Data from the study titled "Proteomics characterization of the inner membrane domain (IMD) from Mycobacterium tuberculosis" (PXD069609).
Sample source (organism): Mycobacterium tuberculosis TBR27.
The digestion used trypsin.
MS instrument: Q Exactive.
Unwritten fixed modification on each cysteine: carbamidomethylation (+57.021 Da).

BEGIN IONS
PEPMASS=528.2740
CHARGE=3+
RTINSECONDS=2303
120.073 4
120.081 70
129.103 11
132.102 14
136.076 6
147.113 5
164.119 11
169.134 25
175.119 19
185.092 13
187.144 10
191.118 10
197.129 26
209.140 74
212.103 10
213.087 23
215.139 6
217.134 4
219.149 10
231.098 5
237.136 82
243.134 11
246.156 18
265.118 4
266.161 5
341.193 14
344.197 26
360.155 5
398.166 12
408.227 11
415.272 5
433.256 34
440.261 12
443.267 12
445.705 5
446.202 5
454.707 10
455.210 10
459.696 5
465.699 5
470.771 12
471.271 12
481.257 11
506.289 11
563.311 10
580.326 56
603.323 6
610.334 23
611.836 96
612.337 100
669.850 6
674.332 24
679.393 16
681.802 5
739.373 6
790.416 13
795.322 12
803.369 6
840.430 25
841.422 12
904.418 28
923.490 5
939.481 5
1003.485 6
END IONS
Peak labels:
| m/z | ion |
|---|---|
| 147.113 | y1 +K |
| 341.193 | y3 +GH |
| 440.261 | y4 +V |
| 674.332 | y6 +SM[+15.9949] |
| 803.369 | y7 +E |
| 904.418 | y8 +T |
| 1003.485 | y9 +V |
| 237.136 | b2 +HV |
| 433.256 | b4 +PV |
| 217.134 | b4^2 |
| 580.326 | b5 +F |
| 679.393 | b6 +V |
| 129.103 | y1-H2O |
| 266.161 | y2-H2O |
| 610.334 | y6-CH4SO |
| 739.373 | y7-CH4SO |
| 840.430 | y8-CH4SO |
| 939.481 | y9-CH4SO |
| 209.140 | a2 |
| 344.197 | internal-PVF |
| 443.267 | internal-VPVF |
| 120.081 | imm F |
| 841.422 | y8-CH4SO+i |
Peptide call: HVPVFVTESM[+15.9949]VGHK (confident, 99%)
Molecular formula: C71H111N19O20S; Calculated monoisotopic mass: 1581.7973 Da; Mass error: +1.8 ppm; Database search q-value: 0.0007; Protein: Small ribosomal subunit protein uS19 (rpsS, P9WH45)